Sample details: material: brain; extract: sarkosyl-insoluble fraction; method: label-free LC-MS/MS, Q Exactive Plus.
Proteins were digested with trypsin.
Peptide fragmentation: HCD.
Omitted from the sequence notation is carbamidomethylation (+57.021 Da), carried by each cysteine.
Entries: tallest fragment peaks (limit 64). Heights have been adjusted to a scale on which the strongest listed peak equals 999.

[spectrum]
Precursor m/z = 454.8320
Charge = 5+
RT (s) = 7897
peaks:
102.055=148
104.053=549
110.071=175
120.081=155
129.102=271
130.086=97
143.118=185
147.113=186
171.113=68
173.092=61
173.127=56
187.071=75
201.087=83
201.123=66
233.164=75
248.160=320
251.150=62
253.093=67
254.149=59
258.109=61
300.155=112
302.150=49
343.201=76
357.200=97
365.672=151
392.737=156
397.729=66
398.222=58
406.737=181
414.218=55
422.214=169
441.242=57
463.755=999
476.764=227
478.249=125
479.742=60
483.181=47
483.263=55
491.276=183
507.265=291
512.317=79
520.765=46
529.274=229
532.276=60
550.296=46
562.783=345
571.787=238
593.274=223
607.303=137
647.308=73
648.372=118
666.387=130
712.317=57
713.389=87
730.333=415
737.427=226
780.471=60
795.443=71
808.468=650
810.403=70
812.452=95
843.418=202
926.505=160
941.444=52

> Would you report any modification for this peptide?
No, none to report.

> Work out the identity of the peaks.
147.113 (y1) | 248.160 (y2) | 478.249 (y4) | 593.274 (y5) | 730.333 (y6) | 365.672 (y6++) | 843.418 (y7) | 422.214 (y7++) | 507.265 (y9++) | 571.787 (y10++) | 607.303 (y11++) | 713.389 (b6) | 357.200 (b6++) | 812.452 (b7) | 406.737 (b7++) | 926.505 (b8) | 463.755 (b8++) | 529.274 (b9++) | 129.102 (y1-H2O) | 130.086 (y1-NH3) | 712.317 (y6-H2O) | 562.783 (y10-H2O++) | 795.443 (b7-NH3) | 397.729 (b7-H2O++) | 398.222 (b7-NH3++) | 520.765 (b9-NH3++) | 143.118 (int(AV-CO)) | 171.113 (int(AV)) | 173.092 (int(EA-CO)) | 187.071 (int(EG)) | 201.087 (int(EA)) | 251.150 (int(IH)) | 253.093 (int(HD)) | 258.109 (int(AEG)) | 300.155 (int(VEA)) | 483.181 (int(HDTE)) | 102.055 (E immonium) | 104.053 (M immonium) | 110.071 (H immonium)

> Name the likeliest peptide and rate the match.
KERVEAVNMAEGIIHDTETK
Conf.: 99%

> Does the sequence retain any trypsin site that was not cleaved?
missed=2; after K1 and R3.

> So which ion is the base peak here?
That's b8++ at m/z 463.755, in other words the first 8 residues (KERVEAVN), charge 2+.

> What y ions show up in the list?
y1, y2, y4, y5, y6, y7, y9, y10 and y11.